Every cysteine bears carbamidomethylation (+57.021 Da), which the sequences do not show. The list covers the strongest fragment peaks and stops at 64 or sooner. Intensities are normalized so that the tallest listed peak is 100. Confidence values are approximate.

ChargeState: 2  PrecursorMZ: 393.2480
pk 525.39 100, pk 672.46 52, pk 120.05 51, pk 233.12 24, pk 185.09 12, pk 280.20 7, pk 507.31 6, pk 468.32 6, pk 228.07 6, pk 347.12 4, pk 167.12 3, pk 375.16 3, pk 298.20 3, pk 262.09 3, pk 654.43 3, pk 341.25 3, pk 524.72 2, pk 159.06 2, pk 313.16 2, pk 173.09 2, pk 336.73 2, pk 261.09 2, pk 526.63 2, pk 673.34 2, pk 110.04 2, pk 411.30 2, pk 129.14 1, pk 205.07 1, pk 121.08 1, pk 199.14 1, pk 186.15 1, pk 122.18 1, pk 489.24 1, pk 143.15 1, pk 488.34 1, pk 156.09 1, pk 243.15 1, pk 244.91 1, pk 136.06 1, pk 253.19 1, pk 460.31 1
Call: LFGGLLR(+10)
Confidence in the match: 99%
Could also be: none found
Calculated mass: 784.4835 Da
Bond coverage: 6 of 6
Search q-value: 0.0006
Protein: Cartilage-associated protein (CRTAP, O75718)
Location: 108-114
Taxon: Homo sapiens
Precursor neutral mass: 784.481 Da
Residues the ladder does not order: none
Assigned peaks: 185.09 is y(1) +R(+10); 298.20 is y(2) +L; 468.32 is y(4) +GL; 525.39 is y(5) +G; 672.46 is y(6) +F; 375.16 is b(4); 167.12 is y(1)-H2O; 280.20 is y(2)-H2O; 507.31 is y(5)-H2O; 654.43 is y(6)-H2O; 233.12 is a(2); 347.12 is a(4); 120.05 is imm(F); 673.34 is y(6)+i

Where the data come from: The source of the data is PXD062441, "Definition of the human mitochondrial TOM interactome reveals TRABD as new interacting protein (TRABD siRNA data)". The sample was sourced from Homo sapiens. Cleaved with trypsin. Which instrument and fragmentation? Orbitrap Ascend and HCD. Fragment m/z values are accurate only to about 0.5.